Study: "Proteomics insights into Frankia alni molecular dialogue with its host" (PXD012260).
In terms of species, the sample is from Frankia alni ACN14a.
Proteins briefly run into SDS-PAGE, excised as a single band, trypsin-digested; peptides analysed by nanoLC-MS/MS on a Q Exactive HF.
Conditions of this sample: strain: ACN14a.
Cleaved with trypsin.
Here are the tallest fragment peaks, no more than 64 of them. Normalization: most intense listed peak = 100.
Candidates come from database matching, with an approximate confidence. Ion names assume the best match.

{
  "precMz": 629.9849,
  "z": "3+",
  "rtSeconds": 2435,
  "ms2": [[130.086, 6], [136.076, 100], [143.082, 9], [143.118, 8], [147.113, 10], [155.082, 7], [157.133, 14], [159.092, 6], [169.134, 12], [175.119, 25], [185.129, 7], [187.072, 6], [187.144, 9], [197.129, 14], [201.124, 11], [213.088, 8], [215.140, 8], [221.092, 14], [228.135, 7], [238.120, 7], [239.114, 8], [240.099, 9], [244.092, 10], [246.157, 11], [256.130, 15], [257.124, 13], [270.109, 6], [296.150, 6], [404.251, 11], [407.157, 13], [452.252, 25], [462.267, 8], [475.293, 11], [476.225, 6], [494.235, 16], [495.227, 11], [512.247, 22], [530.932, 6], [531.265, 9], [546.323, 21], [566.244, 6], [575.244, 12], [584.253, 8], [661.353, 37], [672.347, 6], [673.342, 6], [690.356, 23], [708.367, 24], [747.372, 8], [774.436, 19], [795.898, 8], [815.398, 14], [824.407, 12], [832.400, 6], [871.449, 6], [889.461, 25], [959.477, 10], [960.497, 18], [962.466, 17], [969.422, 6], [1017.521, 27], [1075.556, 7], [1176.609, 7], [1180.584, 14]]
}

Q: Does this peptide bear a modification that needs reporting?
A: No modification to report.

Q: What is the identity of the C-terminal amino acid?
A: Lysine, i.e. K.

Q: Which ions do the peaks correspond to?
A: y1 +K 147.11, y4 +GTV 404.25, y6 +AA 546.32, y7 +D 661.35, y8 +L 774.44, y9 +D 889.46, y10 +A 960.50, y11 +G 1017.52, y12 +Y 1180.58, b2 +QQ 257.12, b5 +PGT 512.25, b7 +PV 708.37, y1-17 130.09, y9-18 871.45, b2-18 239.11, b2-17 240.10, b5-18 494.24, b7-18 690.36, internal PG 155.08, internal PV-28 169.13, internal AD 187.07, internal PV 197.13, internal TV 201.12, internal YG 221.09, internal PGT-18 238.12, internal GAD 244.09, internal PGT 256.13, internal YGAD 407.16, internal PGTPV 452.25, Y immonium 136.08

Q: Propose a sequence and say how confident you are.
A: QQPGTPVYGADLDAAGTVK
P(correct): 99%
Likely co-fragmented peptide: AAVGPDTTTLFTHDTVSR (3+, m/z 630.32): b2 143.08, y1 175.12, y4 462.27, y7 815.40, y8 962.47, y9 1075.56